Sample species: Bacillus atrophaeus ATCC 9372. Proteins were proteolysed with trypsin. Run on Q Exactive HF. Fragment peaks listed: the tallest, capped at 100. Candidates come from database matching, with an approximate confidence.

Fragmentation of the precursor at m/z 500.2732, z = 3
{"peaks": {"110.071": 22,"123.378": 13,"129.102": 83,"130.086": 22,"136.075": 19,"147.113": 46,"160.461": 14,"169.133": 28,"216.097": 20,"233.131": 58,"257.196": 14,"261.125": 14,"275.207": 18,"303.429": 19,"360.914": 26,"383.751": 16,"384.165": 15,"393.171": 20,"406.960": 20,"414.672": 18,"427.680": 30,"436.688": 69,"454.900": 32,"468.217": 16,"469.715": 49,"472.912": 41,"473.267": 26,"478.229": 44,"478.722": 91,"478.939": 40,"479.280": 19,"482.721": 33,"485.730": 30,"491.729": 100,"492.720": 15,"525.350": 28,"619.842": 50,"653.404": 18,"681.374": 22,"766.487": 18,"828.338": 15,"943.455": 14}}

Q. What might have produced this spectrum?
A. M(ox)LTNEQLQHLKK [0.99]

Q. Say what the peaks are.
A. 147.113 -> y1, 275.207 -> y2, 525.350 -> y4, 653.404 -> y5, 766.487 -> y6, 383.751 -> y6++, 619.842 -> y10++, 261.125 -> b2, 129.102 -> y1-H2O, 130.086 -> y1-NH3, 257.196 -> y2-H2O, 233.131 -> a2, 478.939 -> precursor-CH4SO+++, 110.071 -> immonium H

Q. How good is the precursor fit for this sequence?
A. That is an error of +0.3 ppm, since the calculated m/z is 500.2731.